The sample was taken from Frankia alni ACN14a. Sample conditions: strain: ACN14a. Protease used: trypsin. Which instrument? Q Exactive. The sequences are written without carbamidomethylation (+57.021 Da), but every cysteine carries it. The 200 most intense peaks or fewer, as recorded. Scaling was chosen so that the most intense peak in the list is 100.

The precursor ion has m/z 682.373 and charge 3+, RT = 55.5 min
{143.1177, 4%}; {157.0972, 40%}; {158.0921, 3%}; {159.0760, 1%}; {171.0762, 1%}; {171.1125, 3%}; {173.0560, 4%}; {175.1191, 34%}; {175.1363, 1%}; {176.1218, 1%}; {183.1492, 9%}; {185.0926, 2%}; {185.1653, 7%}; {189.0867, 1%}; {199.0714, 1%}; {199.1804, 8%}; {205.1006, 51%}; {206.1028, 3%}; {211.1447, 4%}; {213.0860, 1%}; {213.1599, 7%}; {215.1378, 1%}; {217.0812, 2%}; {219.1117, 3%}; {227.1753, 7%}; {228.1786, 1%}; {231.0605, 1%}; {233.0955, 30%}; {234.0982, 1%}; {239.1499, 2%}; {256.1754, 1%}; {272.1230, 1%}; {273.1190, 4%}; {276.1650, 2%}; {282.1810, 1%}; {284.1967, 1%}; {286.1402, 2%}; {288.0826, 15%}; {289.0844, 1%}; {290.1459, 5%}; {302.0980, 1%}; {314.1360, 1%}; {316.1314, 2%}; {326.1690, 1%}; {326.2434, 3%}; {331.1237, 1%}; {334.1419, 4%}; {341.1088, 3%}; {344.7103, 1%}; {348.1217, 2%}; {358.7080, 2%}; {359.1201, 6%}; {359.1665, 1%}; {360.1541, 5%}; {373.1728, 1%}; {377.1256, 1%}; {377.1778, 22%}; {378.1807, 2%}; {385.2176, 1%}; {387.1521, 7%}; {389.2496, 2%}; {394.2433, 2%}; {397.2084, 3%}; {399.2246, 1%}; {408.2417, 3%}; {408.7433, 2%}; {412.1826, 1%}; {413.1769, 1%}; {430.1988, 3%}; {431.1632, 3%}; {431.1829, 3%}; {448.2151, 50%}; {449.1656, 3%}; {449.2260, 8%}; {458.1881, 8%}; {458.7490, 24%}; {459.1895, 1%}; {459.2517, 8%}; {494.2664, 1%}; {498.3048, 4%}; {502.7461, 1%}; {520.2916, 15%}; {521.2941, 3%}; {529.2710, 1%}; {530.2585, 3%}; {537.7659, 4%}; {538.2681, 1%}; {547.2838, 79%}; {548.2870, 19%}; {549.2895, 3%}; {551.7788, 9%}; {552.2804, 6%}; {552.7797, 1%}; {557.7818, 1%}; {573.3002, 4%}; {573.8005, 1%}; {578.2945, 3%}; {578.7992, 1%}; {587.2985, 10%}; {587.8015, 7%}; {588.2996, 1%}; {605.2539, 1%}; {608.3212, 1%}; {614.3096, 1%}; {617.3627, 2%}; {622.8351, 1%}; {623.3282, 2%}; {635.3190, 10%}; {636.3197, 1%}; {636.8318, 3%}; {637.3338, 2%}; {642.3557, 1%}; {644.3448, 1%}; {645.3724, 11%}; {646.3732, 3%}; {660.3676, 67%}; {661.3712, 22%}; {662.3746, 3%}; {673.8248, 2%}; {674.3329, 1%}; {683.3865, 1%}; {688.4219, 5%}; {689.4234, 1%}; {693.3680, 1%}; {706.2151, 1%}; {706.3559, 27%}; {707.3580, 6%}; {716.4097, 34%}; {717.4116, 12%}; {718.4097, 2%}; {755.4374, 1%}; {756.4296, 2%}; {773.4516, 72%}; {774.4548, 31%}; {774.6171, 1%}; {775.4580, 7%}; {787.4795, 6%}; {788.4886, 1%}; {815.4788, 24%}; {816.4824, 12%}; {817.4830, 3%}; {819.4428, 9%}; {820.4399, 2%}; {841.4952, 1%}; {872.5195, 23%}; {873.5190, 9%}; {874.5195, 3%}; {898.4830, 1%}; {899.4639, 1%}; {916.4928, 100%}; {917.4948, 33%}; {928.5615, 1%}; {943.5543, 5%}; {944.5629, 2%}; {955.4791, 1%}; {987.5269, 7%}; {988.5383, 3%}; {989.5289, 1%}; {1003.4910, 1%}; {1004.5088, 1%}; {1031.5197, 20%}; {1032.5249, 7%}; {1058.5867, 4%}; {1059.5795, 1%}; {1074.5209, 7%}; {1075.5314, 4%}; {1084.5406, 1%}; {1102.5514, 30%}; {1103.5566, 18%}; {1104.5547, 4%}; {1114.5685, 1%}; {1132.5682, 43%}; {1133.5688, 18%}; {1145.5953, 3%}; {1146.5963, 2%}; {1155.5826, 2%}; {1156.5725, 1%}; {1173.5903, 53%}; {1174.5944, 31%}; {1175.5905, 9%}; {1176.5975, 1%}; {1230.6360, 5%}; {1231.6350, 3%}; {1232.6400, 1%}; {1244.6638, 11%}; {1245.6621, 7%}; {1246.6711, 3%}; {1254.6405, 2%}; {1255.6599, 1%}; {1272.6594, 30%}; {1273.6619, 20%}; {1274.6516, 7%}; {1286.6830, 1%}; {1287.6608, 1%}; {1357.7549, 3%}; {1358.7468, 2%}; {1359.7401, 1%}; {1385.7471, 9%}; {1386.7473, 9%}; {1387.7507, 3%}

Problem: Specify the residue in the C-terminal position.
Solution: R, that is, arginine.

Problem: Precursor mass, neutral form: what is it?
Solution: 2044.097 Da, found by subtracting 1.00728 from the m/z and multiplying the difference by 3.

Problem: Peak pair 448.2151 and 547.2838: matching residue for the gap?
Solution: The residue matching the gap of 99.0687 is valine (V), residue mass 99.0684.

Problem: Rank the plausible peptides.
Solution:
* VRELFAVGDDAVLLVASDR	0.99

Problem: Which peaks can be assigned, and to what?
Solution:
int(AV-CO) 143.1177
int(VG) 157.0972
y(1)-NH3 158.0921
int(AS) 159.0760
int(AV) 171.1125
int(GD) 173.0560
y(1) 175.1191
y(1) iso1 176.1218
int(VL-CO) 185.1653
int(LL-CO) 199.1804
int(VL) 213.1599
int(FA) 219.1117
int(LL) 227.1753
int(LL) iso1 228.1786
int(DD) 231.0605
b(2)-NH3 239.1499
b(2) 256.1754
int(VGD) 272.1230
y(2)-NH3 273.1190
int(AVL) 284.1967
int(DAV) 286.1402
int(GDD) 288.0826
int(GDD) iso1 289.0844
y(2) 290.1459
int(DDA) 302.0980
int(VLL) 326.2434
b(6)++ 358.7080
int(GDDA) 359.1201
y(3)-H2O 359.1665
y(3)-NH3 360.1541
int(VASD) 373.1728
y(3) 377.1778
y(3) iso1 378.1807
b(3) 385.2176
int(VGDD) 387.1521
int(DAVL) 399.2246
b(7)++ 408.2417
b(7)++ iso1 408.7433
y(4) 448.2151
b(9)++ 494.2664
b(4) 498.3048
y(5)-H2O 529.2710
y(5)-NH3 530.2585
y(5) 547.2838
y(5) iso1 548.2870
y(5) iso2 549.2895
b(10)++ 551.7788
b(10)++ iso1 552.2804
b(10)++ iso2 552.7797
b(11)-H2O++ 578.2945
b(11)-H2O++ iso1 578.7992
b(11)++ 587.2985
b(11)++ iso1 587.8015
b(11)++ iso2 588.2996
b(12)++ 636.8318
b(12)++ iso1 637.3338
y(6)-H2O 642.3557
b(5) 645.3724
b(5) iso1 646.3732
y(6) 660.3676
y(6) iso1 661.3712
y(6) iso2 662.3746
b(13)++ 693.3680
b(6) 716.4097
b(6) iso1 717.4116
b(6) iso2 718.4097
y(7)-H2O 755.4374
y(7)-NH3 756.4296
y(7) 773.4516
y(7) iso1 774.4548
y(7) iso2 775.4580
a(7) 787.4795
a(7) iso1 788.4886
b(7) 815.4788
b(7) iso1 816.4824
b(7) iso2 817.4830
y(8) 872.5195
y(8) iso1 873.5190
y(8) iso2 874.5195
y(9) 943.5543
y(9) iso1 944.5629
b(9) 987.5269
b(9) iso1 988.5383
y(10) 1058.5867
b(10)-H2O 1084.5406
b(10) 1102.5514
b(10) iso1 1103.5566
b(10) iso2 1104.5547
a(11) 1145.5953
a(11) iso1 1146.5963
b(11)-H2O 1155.5826
b(11) 1173.5903
b(11) iso1 1174.5944
b(11) iso2 1175.5905
b(11) iso3 1176.5975
y(12) 1230.6360
y(12) iso1 1231.6350
y(12) iso2 1232.6400
a(12) 1244.6638
a(12) iso1 1245.6621
a(12) iso2 1246.6711
b(12)-H2O 1254.6405
b(12) 1272.6594
b(12) iso1 1273.6619
a(13) 1357.7549
a(13) iso1 1358.7468
a(13) iso2 1359.7401
b(13) 1385.7471
b(13) iso1 1386.7473
b(13) iso2 1387.7507
Apparently also in the isolation window: TMTDPIADMLTR/2 at m/z 682.83, with b(2) 233.0955, y(2) 276.1650, b(3) 334.1419, y(3) 389.2496, y(4) 520.2916, y(5) 635.3190, y(6) 706.3559, y(7) 819.4428, y(8) 916.4928, y(9) 1031.5197, y(10) 1132.5682